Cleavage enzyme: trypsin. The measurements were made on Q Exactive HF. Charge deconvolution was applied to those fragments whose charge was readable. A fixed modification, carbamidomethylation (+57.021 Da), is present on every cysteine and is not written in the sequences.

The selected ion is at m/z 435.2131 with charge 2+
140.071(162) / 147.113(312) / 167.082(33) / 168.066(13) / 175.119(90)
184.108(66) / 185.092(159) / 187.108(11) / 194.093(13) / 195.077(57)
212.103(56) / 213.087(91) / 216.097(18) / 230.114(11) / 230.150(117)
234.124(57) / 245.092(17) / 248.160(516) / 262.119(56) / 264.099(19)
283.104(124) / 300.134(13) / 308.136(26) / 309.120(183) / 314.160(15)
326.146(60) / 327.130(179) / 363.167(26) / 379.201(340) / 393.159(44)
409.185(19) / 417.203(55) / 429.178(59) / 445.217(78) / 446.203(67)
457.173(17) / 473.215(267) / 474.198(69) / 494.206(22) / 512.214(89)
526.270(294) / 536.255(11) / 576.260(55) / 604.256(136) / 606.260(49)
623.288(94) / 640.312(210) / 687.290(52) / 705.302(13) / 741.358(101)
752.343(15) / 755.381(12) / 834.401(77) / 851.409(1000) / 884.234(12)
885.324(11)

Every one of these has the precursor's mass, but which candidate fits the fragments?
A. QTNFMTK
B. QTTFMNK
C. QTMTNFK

A. Matched b and y ions per candidate: 7 for A, 4 for B and 4 for C.

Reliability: confident
Fragment matches: y2 = 248.160 | y3 = 379.201 | y1 = 147.113 | y4 = 526.270 | b4-H2O = 473.215 | y5 = 640.312 | b3-NH3 = 327.130 | b5-H2O = 604.256 | y2-H2O = 230.150 | y6 = 741.358 | y5-NH3 = 623.288 | b2-NH3 = 213.087 | b4-NH3 = 474.198 | b3-H2O = 326.146 | internal-NF-CO = 234.124 | b2-H2O = 212.103 | internal-NF = 262.119 | internal-NFM = 393.159 | internal-TNF = 363.167 | internal-TNFM = 494.206 | internal-TN = 216.097 | b6-H2O = 705.302 | b2 = 230.114